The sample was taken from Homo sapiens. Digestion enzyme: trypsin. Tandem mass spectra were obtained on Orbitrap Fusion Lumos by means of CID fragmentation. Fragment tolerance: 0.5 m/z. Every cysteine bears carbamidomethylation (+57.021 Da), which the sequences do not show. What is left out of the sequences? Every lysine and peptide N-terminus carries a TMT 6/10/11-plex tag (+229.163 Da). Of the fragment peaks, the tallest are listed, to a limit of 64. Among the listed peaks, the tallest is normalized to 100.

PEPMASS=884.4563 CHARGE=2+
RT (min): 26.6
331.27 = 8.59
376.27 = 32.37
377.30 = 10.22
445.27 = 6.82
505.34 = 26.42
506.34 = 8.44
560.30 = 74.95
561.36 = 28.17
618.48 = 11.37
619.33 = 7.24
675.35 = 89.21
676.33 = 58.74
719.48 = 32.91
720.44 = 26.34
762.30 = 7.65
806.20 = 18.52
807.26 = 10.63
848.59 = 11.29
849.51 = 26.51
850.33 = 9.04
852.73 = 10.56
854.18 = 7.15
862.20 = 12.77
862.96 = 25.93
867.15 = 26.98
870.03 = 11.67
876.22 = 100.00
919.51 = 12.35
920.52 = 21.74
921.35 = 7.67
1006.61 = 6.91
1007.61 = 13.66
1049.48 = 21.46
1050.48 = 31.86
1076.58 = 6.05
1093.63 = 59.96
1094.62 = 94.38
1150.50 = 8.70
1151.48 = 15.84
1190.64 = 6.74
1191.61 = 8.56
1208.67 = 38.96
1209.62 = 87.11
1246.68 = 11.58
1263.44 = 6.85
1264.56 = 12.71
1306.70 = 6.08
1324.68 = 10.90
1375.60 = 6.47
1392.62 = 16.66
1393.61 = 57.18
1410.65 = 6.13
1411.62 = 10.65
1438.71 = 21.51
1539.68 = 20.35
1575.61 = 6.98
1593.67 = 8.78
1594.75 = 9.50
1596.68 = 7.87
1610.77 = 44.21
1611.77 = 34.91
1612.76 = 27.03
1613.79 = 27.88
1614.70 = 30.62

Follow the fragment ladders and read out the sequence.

The 2+ precursor at m/z 884.4563 corresponds to a neutral mass of 1766.898 Da.

The y series is read from the C-terminus and starts from water plus a proton (19.018):
y1 376.27: +357.25 = K(+229.16)
y2 505.34: +129.07 = E
y3 618.48: +113.14 = L/I
y4 719.48: +101.00 = T
y5 848.59: +129.11 = E
y6 919.51: +70.92 = A
y7 1006.61: +87.10 = S
y8 1093.63: +87.02 = S
y9 1208.67: +115.04 = D
Taking the last y ion from MH+ leaves 559.24 = a gap, not read here

b ladder (N-terminus first), start = proton (1.007):
b1 331.27: +330.26 = T with the terminal +229.16
b2 445.27: +114.00 = N
b3 560.30: +115.03 = D
b4 675.35: +115.05 = D
b5 762.30: +86.95 = S
b6 849.51: +87.21 = S
b7 920.52: +71.01 = A
b8 1049.48: +128.96 = E
b9 1150.50: +101.02 = T
b10 1263.44: +112.94 = L/I
b11 1392.62: +129.18 = E
Subtracting water and the last b ion from MH+: 357.27 = K(+229.16)

Calculated mass 1766.894 Da; matched peptide TNDDSSAETIEK. The steps do not tell L from I, so the letters chosen there are not shown by the ladders.

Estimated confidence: 99%
Labelled peaks:
b1	331.27
y1	376.27
y1 isotope	377.30
b2	445.27
y2	505.34
y2 isotope	506.34
b3	560.30
b3 isotope	561.36
y3	618.48
b4	675.35
y4	719.48
b5	762.30
y5	848.59
b6	849.51
b6 isotope	850.33
y6	919.51
b7	920.52
b7 isotope	921.35
y7	1006.61
b8	1049.48
y8-NH3	1076.58
y8	1093.63
b9	1150.50
y9-H2O	1190.64
y9-NH3	1191.61
y9	1208.67
b10-NH3	1246.68
b10	1263.44
y10-NH3	1306.70
b11-NH3	1375.60
b11	1392.62